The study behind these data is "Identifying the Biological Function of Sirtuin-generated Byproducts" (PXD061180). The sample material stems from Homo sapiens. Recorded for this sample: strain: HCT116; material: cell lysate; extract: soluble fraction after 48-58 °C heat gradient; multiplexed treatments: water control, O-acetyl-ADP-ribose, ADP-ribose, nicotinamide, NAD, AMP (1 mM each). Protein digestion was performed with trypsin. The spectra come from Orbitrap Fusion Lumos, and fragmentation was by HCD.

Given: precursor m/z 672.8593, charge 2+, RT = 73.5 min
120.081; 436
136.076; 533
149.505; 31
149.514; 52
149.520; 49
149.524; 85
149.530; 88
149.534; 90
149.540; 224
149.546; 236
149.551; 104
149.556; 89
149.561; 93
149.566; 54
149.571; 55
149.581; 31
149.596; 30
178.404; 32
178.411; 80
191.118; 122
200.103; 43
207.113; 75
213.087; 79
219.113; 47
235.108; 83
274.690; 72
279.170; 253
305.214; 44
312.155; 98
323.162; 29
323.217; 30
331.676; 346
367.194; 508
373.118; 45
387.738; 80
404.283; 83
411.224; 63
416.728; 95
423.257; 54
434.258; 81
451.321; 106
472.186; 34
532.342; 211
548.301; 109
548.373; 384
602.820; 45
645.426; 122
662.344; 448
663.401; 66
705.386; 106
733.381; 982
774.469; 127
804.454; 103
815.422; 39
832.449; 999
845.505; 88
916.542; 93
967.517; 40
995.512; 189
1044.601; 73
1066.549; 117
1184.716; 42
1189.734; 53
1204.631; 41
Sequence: (+304.21)-ENNAVYAFL
Chance of being right: 0.99
Mods: a TMTpro tag on the N-terminus | Chemical formula: C56[13C]7H94N12[15N]2O18 | Precursor error: -0.4 ppm | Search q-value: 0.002 | Source protein: Adapter SH3BGRL (SH3BGRL, O75368) | Neutral mass: 1343.704 Da
Matched peaks: y2 = 279.170; b1 = 434.258; b2 = 548.301; b3 = 662.344; b4 = 733.381; b5 = 832.449; b6 = 995.512; b7 = 1066.549; b5-17 = 815.422; a4 = 705.386; a5 = 804.454; a6 = 967.517; internal AF-28 = 191.118; internal YA-28 = 207.113; internal AF = 219.113; internal YA = 235.108; immonium F = 120.081; immonium Y = 136.076; cleaved tag = 305.214